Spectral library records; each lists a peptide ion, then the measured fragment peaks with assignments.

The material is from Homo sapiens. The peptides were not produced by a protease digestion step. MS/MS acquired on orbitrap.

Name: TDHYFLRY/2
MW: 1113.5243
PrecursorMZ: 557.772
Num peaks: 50
83.061 1
84.046 3
84.082 9
86.097 17 Imm-L/I
102.056 1
110.072 64 Imm-H
112.088 2 Imm-R-NH3
115.087 2
120.081 4 Imm-F
129.066 2
129.103 7
136.077 14 Imm-Y
138.066 3
145.097 2
156.077 12
165.056 3
171.076 5
182.081 6 y1
189.087 6 a2
201.136 2
217.082 4 b2
225.099 1 int DH-CO
253.093 12 int DH
273.134 11 int HY-CO
281.089 1
292.106 1
301.129 12 int HY
321.158 3 y2-NH3
336.130 17 b3-H2O
338.183 5 y2
354.142 33 b3
435.274 8
451.269 10 y3
489.209 1 a4
517.203 3 b4
580.321 2 y4-H2O
598.337 100 y4
646.267 2 b5-H2O
664.283 2
684.346 1
735.396 16
747.344 1
761.401 90 y5
851.288 2
898.461 59 y6
933.451 4 b7
951.471 4
1013.486 6 y7
1096.514 3
1114.535 13 precursor
Reliability: 0.99